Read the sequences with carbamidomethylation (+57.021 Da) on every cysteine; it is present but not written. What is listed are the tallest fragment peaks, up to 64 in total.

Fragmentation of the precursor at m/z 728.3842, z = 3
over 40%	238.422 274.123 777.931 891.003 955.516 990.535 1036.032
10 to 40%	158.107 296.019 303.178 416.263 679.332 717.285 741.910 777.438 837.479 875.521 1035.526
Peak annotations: 303.18 = y2; 416.26 = y3; 875.52 = y7; 990.54 = y8; 741.91 = y12++; 777.44 = y13++; 891.00 = y15++; 955.52 = y16++; 1035.53 = y17++; 274.12 = b2
Possible peptides:
1. LCENIANHLKDAQLFIQR (prob. 0.99)
Elemental formula: C95H155N29O28S; Precursor mass error: -0.4 ppm; Share of listed intensity explained: 63%; Organism: Rattus norvegicus; Observed mass: 2182.131 Da; Order not fixed by the main ion series: N4-I5, N7-K10, A12-F15, Q17-R18

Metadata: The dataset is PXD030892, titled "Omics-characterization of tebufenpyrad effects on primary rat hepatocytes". Source species: Rattus norvegicus. Conditions of this sample: treatment: vehicle (DMSO); dose: 0 µM (1% DMSO); time: 24 h. Proteolysis was carried out with trypsin. Recorded on Q Exactive.